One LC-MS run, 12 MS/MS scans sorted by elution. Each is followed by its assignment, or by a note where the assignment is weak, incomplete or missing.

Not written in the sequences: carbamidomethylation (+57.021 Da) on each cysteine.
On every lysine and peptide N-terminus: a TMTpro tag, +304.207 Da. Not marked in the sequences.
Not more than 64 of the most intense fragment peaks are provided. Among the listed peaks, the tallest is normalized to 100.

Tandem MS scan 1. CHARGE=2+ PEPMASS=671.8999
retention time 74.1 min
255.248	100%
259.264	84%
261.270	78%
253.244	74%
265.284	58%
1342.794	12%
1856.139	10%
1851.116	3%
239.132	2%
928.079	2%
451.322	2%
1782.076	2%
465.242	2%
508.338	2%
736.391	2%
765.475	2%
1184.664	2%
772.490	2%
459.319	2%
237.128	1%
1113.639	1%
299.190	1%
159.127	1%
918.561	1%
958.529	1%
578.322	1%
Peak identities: y1 (451.322), b1 (465.242), y2 (508.338), b2 (578.322), b4 (736.391), y5 (765.475), precursor (1342.794)
Assignment: CISAVGK 85%
Modified residues: only the fixed ones | Peptide ends: one end was not made by the enzyme | Stretches of unproven order: S3-A4

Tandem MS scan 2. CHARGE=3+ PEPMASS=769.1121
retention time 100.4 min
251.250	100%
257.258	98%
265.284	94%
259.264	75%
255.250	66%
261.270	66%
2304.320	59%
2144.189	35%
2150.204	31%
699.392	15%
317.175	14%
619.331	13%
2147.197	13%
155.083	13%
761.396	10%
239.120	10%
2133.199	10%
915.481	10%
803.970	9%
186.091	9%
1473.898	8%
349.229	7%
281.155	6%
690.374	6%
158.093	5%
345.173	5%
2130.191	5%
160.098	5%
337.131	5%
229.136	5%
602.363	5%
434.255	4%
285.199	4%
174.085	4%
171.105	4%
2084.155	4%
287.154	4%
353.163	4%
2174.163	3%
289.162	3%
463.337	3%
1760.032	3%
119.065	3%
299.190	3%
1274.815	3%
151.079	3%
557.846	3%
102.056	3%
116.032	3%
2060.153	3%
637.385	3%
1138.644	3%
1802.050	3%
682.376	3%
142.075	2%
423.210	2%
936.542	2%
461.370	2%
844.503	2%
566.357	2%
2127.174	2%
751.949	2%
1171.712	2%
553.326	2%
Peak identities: imm(E) (102.056), y1-NH3 (158.093), b1 (434.255), y7-NH3²⁺ (557.846), y7²⁺ (566.357), b3 (619.331), y9²⁺ (637.385), y6-NH3 (682.376), b4 (690.374), y6 (699.392), b11²⁺ (803.970), b7-H2O (915.481), y16²⁺ (936.542), y11 (1473.898), b15 (2060.153)
Assignment: EANAAATVAAKPGLWAR 90%
Modified residues: only the fixed ones | Peptide ends: one end was not made by the enzyme | Stretches of unproven order: A2-N3, T7-V8, P12-W15, A16-R17

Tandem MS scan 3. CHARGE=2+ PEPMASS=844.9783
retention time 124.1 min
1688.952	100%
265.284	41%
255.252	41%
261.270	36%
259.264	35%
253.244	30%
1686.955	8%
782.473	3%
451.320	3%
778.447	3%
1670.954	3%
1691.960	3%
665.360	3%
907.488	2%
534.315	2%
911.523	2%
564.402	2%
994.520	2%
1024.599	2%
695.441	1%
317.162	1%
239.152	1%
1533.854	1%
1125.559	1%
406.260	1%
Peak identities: b1 (406.260), y1 (451.320), b2 (534.315), y2 (564.402), b3 (665.360), y3 (695.441), b4 (778.447), y4 (782.473), b5 (907.488), y5 (911.523), b6 (994.520), y6 (1024.599), b7 (1125.559), precursor (1688.952)
Assignment: TQMLESMIK 90%
Modified residues: only the fixed ones | Peptide ends: one end was not made by the enzyme | Stretches of unproven order: none

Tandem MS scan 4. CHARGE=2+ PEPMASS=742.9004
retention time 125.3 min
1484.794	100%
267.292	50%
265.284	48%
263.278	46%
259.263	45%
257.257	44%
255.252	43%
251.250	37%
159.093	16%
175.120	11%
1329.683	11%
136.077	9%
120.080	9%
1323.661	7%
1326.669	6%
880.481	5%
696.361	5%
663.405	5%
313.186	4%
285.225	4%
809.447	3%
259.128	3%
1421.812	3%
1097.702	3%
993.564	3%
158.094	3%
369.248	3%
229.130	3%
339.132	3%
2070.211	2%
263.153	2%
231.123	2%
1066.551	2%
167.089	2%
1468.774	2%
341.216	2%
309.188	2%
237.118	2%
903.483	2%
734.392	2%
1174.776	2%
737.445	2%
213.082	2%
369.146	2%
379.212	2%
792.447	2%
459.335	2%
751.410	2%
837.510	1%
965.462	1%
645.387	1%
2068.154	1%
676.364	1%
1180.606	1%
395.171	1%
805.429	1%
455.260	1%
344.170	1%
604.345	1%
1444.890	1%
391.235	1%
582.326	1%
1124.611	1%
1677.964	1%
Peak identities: imm(Y) (136.077), y1-NH3 (158.094), imm(W) (159.093), y1 (175.120), y2-NH3 (344.170), b2 (582.326), y5 (676.364), b4 (696.361), precursor-NH3²⁺ (734.392), b5 (809.447), b6 (880.481), y8 (903.483), b7 (993.564), y9 (1066.551), b8 (1124.611), precursor (1484.794)
Assignment: NYGGIALMWR 90%
Modified residues: only the fixed ones | Peptide ends: one end was not made by the enzyme | Stretches of unproven order: none

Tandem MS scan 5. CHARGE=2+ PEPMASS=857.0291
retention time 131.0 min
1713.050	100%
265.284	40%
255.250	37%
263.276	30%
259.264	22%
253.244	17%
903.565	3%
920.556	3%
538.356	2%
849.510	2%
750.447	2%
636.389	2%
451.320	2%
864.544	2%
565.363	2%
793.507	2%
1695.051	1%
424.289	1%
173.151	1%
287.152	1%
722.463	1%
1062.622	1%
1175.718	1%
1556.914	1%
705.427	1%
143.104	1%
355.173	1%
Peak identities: a1 (424.289), y1 (451.320), y2 (538.356), b2 (565.363), y4 (722.463), b5 (750.447), y5 (793.507), b6 (849.510), y6 (864.544), b7 (920.556), b9 (1062.622), b10 (1175.718), precursor (1713.050)
Assignment: FLAGGVAAAISK 90%
Modified residues: only the fixed ones | Peptide ends: one end was not made by the enzyme | Stretches of unproven order: F1-L2, A3-G5

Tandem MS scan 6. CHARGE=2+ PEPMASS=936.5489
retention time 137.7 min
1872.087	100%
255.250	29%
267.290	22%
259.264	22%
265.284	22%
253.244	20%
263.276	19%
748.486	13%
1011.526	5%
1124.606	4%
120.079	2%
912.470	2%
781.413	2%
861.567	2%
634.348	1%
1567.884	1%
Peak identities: imm(F) (120.079), b5 (634.348), y4 (748.486), b6 (781.413), y5 (861.567), b7 (912.470), b8 (1011.526), b9 (1124.606), precursor (1872.087)
Assignment: SGGGAFMVLPLSK 90%
Modified residues: only the fixed ones | Species: Cricetulus griseus | Peptide ends: one end was not made by the enzyme | Stretches of unproven order: S1-A5, P10-K13

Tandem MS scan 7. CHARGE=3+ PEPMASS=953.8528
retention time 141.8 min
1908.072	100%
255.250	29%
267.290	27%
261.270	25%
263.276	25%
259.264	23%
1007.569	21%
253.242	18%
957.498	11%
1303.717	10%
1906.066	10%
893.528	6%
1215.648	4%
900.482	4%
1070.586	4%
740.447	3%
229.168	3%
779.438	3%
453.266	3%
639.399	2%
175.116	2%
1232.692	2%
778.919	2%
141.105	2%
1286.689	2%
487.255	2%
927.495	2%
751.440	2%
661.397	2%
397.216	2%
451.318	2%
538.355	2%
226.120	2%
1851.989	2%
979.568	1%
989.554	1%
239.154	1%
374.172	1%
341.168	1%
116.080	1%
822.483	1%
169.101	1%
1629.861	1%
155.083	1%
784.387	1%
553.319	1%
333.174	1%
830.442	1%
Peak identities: int PEF (374.172), y1 (451.318), int PEFI (487.255), y2 (538.355), y3 (639.399), y4 (740.447), y11²⁺ (778.919), b6 (893.528), y5 (900.482), y6 (957.498), a7 (979.568), b7-H2O (989.554), b7 (1007.569), y7 (1070.586), b9-NH3 (1215.648), b9 (1232.692), b10-NH3 (1286.689), b10 (1303.717)
Assignment: SISSTLNPQAPEFILGCTTSK 99%
Modified residues: only the fixed ones | Peptide ends: one end was not made by the enzyme | Stretches of unproven order: S1-L6, P8-Q9, P11-I14

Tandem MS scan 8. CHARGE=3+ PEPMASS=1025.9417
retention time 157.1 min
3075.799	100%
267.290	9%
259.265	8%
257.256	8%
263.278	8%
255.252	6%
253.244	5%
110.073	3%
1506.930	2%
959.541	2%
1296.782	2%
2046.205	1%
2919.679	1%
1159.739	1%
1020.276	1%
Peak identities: imm(H) (110.073), precursor-NH3³⁺ (1020.276), y8 (1159.739), y9 (1296.782), y11 (1506.930), y16 (2046.205), precursor (3075.799)
Assignment: QQNIEIPEISLPIHPIITNVAK 60%

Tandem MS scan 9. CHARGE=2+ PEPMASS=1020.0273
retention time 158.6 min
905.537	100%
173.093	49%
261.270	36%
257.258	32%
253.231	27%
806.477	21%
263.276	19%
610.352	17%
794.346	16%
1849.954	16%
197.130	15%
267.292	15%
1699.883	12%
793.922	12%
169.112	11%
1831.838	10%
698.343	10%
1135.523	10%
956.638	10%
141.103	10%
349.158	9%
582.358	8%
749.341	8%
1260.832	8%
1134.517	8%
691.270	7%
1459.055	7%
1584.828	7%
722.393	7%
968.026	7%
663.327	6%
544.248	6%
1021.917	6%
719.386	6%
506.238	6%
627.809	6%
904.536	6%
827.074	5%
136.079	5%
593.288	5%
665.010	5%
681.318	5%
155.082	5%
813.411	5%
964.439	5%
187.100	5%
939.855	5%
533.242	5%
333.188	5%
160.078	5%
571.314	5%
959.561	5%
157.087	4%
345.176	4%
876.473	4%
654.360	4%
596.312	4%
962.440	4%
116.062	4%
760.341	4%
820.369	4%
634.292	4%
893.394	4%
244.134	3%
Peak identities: y2-H2O (155.082), y2 (173.093), y3 (244.134), a3 (582.358), b3 (610.352), b5 (806.477), b6 (905.537), y12 (1134.517), y12+i (1135.523), b12 (1584.828), b16-NH3 (1849.954)
Assignment: FSAPVVPSSFNFGGPAPG 75%

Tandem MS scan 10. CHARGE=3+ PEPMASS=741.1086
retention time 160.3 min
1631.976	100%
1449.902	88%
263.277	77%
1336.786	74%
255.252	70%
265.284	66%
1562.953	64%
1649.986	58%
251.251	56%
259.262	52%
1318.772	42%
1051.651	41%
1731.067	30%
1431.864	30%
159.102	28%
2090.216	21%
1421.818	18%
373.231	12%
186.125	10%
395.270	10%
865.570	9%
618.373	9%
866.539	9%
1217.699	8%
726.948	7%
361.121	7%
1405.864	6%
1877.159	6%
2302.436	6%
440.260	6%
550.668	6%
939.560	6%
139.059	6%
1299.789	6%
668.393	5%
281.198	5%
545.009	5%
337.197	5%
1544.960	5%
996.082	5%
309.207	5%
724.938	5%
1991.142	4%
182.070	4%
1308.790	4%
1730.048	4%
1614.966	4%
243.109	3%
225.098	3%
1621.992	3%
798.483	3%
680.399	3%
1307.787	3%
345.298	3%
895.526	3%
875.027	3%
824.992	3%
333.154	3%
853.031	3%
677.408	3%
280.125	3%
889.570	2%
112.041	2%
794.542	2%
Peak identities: int QN (243.109), b6²⁺ (618.373), b2 (794.542), b3 (865.570), b11²⁺ (875.027), b13²⁺ (996.082), b4 (1051.651), a7 (1308.790), b7-H2O (1318.772), b7 (1336.786), b8-H2O (1431.864), b9-H2O (1544.960), b9 (1562.953), a10 (1621.992), b10-H2O (1631.976), b10 (1649.986), b13 (1991.142), b14 (2090.216)
Assignment: KGAWPSTLLSVQNVI 99%
Modified residues: only the fixed ones | Species: Cricetulus griseus | Peptide ends: one end was not made by the enzyme | Stretches of unproven order: K1-G2, P5-S6, Q12-N13

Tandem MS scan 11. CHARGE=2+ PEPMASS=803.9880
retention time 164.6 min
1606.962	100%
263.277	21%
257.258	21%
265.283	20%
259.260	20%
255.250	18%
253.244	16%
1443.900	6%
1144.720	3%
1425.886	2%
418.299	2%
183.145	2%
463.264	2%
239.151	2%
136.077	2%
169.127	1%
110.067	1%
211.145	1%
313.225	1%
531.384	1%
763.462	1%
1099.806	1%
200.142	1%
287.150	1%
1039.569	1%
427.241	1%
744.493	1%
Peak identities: imm(Y) (136.077), b1 (418.299), b2 (531.384), b4 (744.493), b7 (1144.720), b10 (1425.886), precursor (1606.962)
Assignment: LIVNLMRPLAY 80%

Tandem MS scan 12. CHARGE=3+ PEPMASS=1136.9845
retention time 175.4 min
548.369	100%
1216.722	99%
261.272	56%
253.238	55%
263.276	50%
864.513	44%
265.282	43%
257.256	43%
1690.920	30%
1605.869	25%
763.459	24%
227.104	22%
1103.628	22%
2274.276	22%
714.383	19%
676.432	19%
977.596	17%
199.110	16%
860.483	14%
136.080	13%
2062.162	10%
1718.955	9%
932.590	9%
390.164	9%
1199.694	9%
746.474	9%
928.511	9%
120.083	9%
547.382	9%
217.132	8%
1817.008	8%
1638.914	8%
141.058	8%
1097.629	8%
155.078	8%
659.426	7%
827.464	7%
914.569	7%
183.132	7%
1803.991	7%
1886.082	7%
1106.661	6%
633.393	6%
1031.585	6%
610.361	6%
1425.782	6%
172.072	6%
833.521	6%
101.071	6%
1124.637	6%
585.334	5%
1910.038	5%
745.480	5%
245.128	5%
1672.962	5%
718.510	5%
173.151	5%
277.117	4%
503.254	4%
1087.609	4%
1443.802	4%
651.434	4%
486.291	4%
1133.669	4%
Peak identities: imm(Q) (101.071), imm(F) (120.083), int GN (172.072), int PE-CO (199.110), int PF-CO (217.132), int PE (227.104), int PF (245.128), int PEY (390.164), int LPEY (503.254), y2 (548.369), b4 (633.393), y3 (676.432), int PFVLQE (714.383), b5 (746.474), y4 (763.459), b6 (833.521), y5 (864.513), b7-H2O (914.569), b7 (932.590), y6 (977.596), b9 (1103.628), b10-NH3 (1199.694), b10 (1216.722), b12-NH3 (1425.782), b13 (1605.869), y12-H2O (1672.962), b14 (1718.955), b17 (2062.162)
Assignment: ALGSISVGNLPEYLPFVLQEITSQPK 99%
Modified residues: only the fixed ones | Peptide ends: one end was not made by the enzyme | Stretches of unproven order: A1-S4, G8-N9, P11-Y13, P15-V17, L18-E20, P25-K26

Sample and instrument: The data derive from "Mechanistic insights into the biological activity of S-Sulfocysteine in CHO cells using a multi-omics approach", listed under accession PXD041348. The sample was obtained from Cricetulus griseus. Sample conditions: run type: fraction series; strain: CHO-K1 GS; material: cells; extract: tryptic peptides, high pH reversed-phase fraction; fraction: fraction 4. The protease here was trypsin. Analysis was carried out on timsTOF Pro.